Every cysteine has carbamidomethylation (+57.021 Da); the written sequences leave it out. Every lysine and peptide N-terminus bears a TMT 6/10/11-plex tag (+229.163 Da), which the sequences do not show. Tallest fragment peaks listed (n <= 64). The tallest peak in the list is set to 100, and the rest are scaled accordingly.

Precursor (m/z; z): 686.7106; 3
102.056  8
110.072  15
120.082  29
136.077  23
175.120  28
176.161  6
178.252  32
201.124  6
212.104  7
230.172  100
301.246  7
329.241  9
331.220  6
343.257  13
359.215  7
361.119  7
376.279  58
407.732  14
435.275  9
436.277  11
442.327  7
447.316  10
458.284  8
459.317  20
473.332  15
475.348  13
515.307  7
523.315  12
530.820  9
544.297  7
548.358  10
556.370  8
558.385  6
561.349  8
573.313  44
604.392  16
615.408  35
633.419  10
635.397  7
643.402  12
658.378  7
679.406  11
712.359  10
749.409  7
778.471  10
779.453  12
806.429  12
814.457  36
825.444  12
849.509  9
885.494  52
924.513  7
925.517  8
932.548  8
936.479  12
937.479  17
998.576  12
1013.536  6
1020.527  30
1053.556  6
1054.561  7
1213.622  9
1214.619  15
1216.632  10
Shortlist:
- VEDLQAIM(ox)AYGVM(ox)K	99%
Modified residues: oxidation on M8 and oxidation on M13
Formula: C85[13C]8H154N18[15N]2O27S2
Explained intensity: 48%
Bond coverage: 9 of 13
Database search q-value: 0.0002
Organism: Desulfitobacterium hafniense
Measured neutral mass: 2057.110 Da
Identified fragments:
| m/z | ion |
|---|---|
| 230.17 | cleaved tag |
| 376.28 | y1 |
| 885.49 | b6 |
| 573.31 | b3 |
| 814.46 | b5 |
| 615.41 | y4-CH4SO |
| 136.08 | imm. Y |
| 459.32 | y2-CH4SO |
| 825.44 | y5-NH3 |
| 523.32 | y2 |
| 998.58 | b7 |
| 679.41 | y4 |
| 778.47 | y5-CH4SO |
| 849.51 | y6-CH4SO |
| 329.24 | b1 |
| 458.28 | b2 |
| 102.06 | imm. E |
| 301.25 | a1 |
| 558.39 | y3-CH4SO |

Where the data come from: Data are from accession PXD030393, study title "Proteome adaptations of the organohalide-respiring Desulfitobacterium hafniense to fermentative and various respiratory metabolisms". The sample was taken from Desulfitobacterium hafniense DCB-2. The proteins underwent trypsin digestion. Acquisition: HCD on Orbitrap Fusion Lumos.